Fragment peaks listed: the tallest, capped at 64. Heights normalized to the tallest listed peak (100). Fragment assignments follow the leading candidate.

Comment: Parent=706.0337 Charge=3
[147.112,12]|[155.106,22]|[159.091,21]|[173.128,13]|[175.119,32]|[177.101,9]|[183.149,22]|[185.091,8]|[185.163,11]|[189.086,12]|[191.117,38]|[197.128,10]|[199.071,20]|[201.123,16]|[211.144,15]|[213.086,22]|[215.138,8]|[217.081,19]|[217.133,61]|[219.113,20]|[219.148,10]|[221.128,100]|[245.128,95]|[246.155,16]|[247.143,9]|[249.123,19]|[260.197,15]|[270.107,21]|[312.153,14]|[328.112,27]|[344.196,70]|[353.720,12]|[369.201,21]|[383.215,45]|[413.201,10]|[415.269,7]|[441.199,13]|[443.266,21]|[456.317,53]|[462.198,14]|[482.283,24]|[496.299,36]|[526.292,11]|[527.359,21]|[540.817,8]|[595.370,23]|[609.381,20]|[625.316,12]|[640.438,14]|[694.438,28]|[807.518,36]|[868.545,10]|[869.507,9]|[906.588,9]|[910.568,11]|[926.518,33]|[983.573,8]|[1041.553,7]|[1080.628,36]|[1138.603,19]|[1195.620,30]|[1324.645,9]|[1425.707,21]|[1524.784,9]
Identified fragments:
ion	m/z
y1	175.119
y2	246.155
y3	383.215
y4	496.299
y5	609.381
y6^2	353.720
y7	869.507
y8	926.518
y9	1041.553
y10	1138.603
y11	1195.620
y12	1324.645
y13	1425.707
y14	1524.784
b2	249.123
a2	221.128
int(GPD)	270.107
int(PFV)	344.196
int(PFVV)	443.266
Leading candidate: TFPFVVTEGPDGYPLIHAR
P(correct): 0.99
Other candidates: -
Molecular formula: C100H146N24O27 | Monoisotopic mass: 2115.0789 Da | Share of listed intensity explained: 37% | Backbone bonds with an ion: 15 of 18 | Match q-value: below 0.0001 | Order not shown by the fragments: T1-F2, P3-V5

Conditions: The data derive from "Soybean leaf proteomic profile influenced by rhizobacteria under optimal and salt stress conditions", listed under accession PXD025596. The sample under study is from Glycine max. Recorded for this sample: material: leaf; setting: growth chamber, vermiculite; time: 28 days after planting. Protease: trypsin. These spectra were measured on Q Exactive HF.